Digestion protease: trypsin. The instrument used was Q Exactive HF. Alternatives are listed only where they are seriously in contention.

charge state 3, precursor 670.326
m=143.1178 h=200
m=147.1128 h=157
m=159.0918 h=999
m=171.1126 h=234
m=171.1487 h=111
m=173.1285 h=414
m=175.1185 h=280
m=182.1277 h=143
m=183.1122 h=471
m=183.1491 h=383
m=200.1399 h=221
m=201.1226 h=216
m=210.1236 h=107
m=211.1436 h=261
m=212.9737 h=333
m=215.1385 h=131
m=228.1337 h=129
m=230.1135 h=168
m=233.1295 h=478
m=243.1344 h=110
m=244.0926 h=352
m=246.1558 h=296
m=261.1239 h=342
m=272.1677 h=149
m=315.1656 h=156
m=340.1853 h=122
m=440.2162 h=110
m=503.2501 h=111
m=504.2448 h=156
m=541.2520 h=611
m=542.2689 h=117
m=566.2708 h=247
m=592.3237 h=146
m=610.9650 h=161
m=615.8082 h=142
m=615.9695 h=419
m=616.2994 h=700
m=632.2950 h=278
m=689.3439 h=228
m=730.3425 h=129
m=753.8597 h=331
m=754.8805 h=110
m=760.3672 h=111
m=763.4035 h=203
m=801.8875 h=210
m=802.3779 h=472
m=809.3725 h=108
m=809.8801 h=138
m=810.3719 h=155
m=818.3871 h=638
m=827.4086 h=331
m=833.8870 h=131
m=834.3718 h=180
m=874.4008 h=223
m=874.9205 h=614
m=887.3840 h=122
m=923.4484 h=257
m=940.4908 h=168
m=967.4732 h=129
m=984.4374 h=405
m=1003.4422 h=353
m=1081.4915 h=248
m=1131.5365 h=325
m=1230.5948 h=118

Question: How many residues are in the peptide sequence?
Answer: Length: 16 residues.

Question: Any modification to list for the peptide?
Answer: No.

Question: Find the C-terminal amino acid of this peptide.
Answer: Arginine (R)

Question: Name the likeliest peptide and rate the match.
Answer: YPLEEFVKENQQEEAR
Match confidence: 99%

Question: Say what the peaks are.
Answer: 616.2994 (b10-18^2+), 818.3871 (y13^2+), 874.9205 (y14^2+), 233.1295 (a2), 615.9695 (y15^3+), 1003.4422 (y8), 261.1239 (b2), 753.8597 (y12^2+), 1131.5365 (y9), 246.1558 (y2), 175.1185 (y1), 632.2950 (b5), 923.4484 (y15^2+), 566.2708 (y9^2+), 689.3439 (b11^2+), 874.4008 (y7), 504.2448 (y4), 615.8082 (y10^2+), 809.8801 (y13-17^2+), 340.1853 (internal PLE), 1230.5948 (y10), 503.2501 (b4), 760.3672 (y6), 809.3725 (b13-17^2+)